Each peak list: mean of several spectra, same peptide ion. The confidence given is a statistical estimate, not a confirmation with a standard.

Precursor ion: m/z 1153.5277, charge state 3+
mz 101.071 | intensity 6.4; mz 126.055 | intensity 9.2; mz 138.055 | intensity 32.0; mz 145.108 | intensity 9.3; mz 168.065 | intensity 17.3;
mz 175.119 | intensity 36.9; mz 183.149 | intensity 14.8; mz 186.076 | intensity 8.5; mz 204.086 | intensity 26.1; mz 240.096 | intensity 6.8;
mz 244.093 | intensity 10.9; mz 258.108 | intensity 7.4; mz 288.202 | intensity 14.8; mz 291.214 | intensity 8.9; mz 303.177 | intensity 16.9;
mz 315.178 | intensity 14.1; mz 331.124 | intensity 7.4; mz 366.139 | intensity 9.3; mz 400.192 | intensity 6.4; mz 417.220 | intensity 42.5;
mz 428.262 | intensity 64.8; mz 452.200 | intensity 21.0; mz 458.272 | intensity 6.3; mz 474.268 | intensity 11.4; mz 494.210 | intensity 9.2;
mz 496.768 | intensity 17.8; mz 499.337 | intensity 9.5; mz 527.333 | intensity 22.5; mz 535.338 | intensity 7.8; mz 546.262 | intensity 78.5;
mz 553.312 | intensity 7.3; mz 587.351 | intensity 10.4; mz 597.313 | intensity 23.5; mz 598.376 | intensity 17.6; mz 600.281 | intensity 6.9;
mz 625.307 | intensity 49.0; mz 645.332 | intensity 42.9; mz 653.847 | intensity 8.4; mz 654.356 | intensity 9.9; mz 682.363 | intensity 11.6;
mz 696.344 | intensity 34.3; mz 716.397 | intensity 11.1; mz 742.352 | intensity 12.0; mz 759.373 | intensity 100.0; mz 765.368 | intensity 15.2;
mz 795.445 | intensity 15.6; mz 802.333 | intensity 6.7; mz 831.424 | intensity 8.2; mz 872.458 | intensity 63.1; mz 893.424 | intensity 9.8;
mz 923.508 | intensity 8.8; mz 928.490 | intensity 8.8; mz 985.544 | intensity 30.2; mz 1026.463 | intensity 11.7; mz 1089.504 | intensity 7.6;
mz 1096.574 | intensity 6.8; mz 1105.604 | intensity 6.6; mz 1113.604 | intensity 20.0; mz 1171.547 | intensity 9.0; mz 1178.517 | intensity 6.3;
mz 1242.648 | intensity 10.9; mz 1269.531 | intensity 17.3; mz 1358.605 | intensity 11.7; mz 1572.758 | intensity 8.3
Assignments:
101.07: Imm-Q
145.11: tag ion
175.12: y1
240.10: int(QE-H2O)
244.09: int(QD)
258.11: int(QE)
303.18: y2
315.18: b2-H3PO4
331.12: int(SQD)
400.19: y3-NH3
417.22: y3
428.26: b3-H3PO4
527.33: b4-H3PO4
546.26: y4
597.31: a4
600.28: int(PLGSNM)
625.31: b4
645.33: y5
696.34: b5
742.35: y6-NH3
759.37: y6
765.37: b6-H2O
872.46: y7
893.42: b7-H2O
928.49: b8-H3PO4
985.54: y8
1026.46: b8
1096.57: y9-NH3
1113.60: y9
1242.65: y10
1269.53: b10-H2O
1572.76: y13
Proposed peptide: [iTRAQ4plex]-TS[Phospho]LVASQDC[Carbamidomethyl]TPLGSNMSDQEQLLNVENQR - likely; else [iTRAQ4plex]-T[Phospho]SLVASQDC[Carbamidomethyl]TPLGSNMSDQEQLLNVENQR - unlikely
Protein's organism: Mus musculus

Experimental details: Sample origin: Mus musculus. Fragmentation mode: HCD.